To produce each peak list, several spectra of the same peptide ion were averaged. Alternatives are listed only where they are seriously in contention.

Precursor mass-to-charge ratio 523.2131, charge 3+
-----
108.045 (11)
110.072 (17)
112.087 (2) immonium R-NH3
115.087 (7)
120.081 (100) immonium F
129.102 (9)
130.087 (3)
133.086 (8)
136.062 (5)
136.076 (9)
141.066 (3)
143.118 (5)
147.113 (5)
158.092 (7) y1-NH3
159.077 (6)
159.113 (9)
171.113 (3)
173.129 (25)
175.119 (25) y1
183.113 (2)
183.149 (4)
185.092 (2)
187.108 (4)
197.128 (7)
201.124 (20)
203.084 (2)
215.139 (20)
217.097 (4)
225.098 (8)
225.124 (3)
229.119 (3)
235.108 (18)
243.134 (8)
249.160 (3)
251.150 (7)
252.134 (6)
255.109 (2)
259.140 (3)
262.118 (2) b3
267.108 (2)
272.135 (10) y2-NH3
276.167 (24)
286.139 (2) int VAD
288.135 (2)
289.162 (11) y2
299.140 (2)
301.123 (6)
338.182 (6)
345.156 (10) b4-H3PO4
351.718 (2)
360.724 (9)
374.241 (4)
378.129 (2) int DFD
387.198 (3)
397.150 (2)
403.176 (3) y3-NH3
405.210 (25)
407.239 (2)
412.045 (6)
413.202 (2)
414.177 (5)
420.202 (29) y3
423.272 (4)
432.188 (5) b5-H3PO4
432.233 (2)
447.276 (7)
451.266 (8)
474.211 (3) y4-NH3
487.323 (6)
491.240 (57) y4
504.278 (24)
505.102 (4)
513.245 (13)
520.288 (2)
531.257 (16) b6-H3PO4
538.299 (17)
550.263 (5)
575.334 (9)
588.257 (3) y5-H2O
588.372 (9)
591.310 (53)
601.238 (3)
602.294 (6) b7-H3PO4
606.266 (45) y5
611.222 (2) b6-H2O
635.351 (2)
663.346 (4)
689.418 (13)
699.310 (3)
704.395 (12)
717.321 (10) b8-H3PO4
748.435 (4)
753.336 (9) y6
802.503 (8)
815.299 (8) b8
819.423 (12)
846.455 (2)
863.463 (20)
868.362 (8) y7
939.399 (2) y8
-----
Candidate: FGGT(+79.97)SVADFDAMNR (confidence 60%); else FGGTS(+79.97)VADFDAMNR (confidence 40%)
Source protein: Lysine-sensitive aspartokinase 3 (lysC, P08660)
Protein positions: 9-22

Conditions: The sample under study is from Escherichia coli. Peptides were fragmented with HCD.